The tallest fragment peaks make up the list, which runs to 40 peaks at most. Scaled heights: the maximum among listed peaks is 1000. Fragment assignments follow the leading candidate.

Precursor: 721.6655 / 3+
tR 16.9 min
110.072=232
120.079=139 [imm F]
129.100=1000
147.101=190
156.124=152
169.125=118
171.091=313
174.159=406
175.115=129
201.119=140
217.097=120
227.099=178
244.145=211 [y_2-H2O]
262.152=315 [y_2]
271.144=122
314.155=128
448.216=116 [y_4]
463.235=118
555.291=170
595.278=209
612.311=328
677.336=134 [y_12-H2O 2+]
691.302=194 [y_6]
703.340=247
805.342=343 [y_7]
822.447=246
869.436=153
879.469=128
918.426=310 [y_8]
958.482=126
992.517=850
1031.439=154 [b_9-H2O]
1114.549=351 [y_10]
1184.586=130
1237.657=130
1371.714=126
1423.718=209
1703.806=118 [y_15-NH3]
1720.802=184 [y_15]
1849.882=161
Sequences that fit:
  ESPESFDKEPVLNNEADSR (90%)
PTMs: none; Chemical formula: C90H139N25O37; Calculated mass: 2161.9764 Da; Intensity explained: 28%; Cleavages seen: 7 of 18; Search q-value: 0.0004; Residues the ladder does not order: E1-E4, S5-E9, P10-V11, N14-E15, A16-D17, S18-R19

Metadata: Protease for the digest: trypsin.